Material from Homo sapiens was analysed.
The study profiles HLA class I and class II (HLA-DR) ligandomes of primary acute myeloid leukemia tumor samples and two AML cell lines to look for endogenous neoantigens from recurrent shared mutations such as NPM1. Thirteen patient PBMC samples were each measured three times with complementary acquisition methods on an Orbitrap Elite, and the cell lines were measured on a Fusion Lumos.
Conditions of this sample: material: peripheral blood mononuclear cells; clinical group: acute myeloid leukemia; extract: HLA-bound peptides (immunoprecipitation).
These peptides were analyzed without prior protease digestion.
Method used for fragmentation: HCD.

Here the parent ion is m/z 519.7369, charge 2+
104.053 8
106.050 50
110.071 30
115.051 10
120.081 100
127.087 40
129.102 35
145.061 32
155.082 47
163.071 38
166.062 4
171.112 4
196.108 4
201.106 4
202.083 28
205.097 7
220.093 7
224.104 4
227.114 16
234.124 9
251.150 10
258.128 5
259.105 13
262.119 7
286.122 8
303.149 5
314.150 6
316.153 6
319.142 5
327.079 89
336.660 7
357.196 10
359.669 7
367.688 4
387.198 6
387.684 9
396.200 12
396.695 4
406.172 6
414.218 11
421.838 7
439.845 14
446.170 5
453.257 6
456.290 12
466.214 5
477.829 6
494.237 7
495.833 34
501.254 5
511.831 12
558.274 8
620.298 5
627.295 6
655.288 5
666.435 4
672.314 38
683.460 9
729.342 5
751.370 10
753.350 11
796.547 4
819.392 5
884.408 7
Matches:
  GPMKSGNFGGS (0.99)
Modified residues: none
Calculated monoisotopic mass: 1037.4600 Da
Error: -0.8 ppm
Bonds covered: 9 of 10
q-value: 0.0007
From protein: Heterogeneous nuclear ribonucleoproteins A2/B1 (HNRNPA2B1, P22626)
Precursor neutral mass: 1037.459 Da
Fragment assignments:
104.053 8 imm. M
106.050 50 y1
110.071 30 ?
115.051 10 int GG
120.081 100 imm. F
127.087 40 a2
129.102 35 ?
145.061 32 y2-18
155.082 47 b2
163.071 38 y2
166.062 4 ?
171.112 4 ?
196.108 4 ?
201.106 4 ?
202.083 28 y3-18
205.097 7 int FG
220.093 7 y3
224.104 4 ?
227.114 16 ?
234.124 9 int NF-28
251.150 10 ?
258.128 5 a3
259.105 13 int SGN
262.119 7 int NF
286.122 8 b3
303.149 5 ?
314.150 6 ?
316.153 6 ?
319.142 5 int GNF
327.079 89 ?
336.660 7 b7^2
357.196 10 int PMK
359.669 7 ?
367.688 4 ?
387.198 6 int KSGN
387.684 9 ?
396.200 12 ?
396.695 4 ?
406.172 6 int SGNF
414.218 11 b4
421.838 7 ?
439.845 14 ?
446.170 5 ?
453.257 6 ?
456.290 12 ?
466.214 5 ?
477.829 6 ?
494.237 7 ?
495.833 34 ?
501.254 5 b5
511.831 12 ?
558.274 8 b6
620.298 5 ?
627.295 6 ?
655.288 5 b7-17
666.435 4 ?
672.314 38 b7
683.460 9 ?
729.342 5 ?
751.370 10 ?
753.350 11 y8
796.547 4 ?
819.392 5 ?
884.408 7 ?